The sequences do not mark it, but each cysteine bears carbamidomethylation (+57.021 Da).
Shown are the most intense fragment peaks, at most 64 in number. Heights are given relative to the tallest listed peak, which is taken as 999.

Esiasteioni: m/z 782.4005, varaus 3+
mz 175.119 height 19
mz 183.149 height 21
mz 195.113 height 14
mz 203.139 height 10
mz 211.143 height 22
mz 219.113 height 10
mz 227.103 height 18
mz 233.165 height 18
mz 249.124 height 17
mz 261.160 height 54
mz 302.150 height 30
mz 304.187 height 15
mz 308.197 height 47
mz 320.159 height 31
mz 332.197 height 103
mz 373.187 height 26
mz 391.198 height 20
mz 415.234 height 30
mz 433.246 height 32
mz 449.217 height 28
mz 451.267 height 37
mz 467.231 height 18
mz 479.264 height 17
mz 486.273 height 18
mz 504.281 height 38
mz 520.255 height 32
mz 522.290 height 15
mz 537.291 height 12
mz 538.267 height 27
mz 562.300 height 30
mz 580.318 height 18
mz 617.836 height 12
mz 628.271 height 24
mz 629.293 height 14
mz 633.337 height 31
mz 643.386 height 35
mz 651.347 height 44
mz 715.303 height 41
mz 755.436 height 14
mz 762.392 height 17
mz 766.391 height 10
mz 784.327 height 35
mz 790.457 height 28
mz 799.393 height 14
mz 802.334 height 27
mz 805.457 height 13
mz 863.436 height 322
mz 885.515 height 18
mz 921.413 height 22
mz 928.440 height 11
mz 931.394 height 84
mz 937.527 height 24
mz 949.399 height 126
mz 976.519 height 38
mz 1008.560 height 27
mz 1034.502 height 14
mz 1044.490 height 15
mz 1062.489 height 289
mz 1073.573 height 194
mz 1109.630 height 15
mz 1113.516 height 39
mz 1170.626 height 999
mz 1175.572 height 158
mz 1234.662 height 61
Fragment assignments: {"y(1)": 175.119, "y(6)": 766.391, "y(7)": 863.436, "y(8)": 976.519, "y(9)": 1073.573, "y(9)^2": 537.291, "y(10)": 1170.626, "b(5)": 628.271, "b(6)": 715.303, "b(7)": 802.334, "b(8)": 949.399, "b(9)": 1062.489, "b(10)": 1175.572, "b(7)-H2O": 784.327, "b(8)-H2O": 931.394, "a(8)": 921.413, "int. LP-CO": 183.149, "int. PP": 195.113, "int. LP": 211.143, "int. FL-CO": 233.165, "int. FT": 249.124, "int. FL": 261.160, "int. LPP": 308.197, "int. PLPNTQ": 651.347}
Interpretation: [Formyl]-EYLGHSSFLLPPLPNTQFTR
Chance of being right: 0.80
Could also be: none of these [0.20]

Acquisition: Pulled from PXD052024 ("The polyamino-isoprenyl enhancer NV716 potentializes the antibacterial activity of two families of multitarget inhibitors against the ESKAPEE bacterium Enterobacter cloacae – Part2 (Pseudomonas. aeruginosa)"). organism=Pseudomonas aeruginosa BWHPSA046. The sample: strain: PAO1; material: total cell lysate; extract: streptavidin enrichment of desthiobiotin-clicked proteins. Enzymatic digestion was performed using trypsin. Instrument for these spectra: Q Exactive Plus. Fragment m/z values are singly charged equivalents where a charge could be assigned, and as recorded otherwise.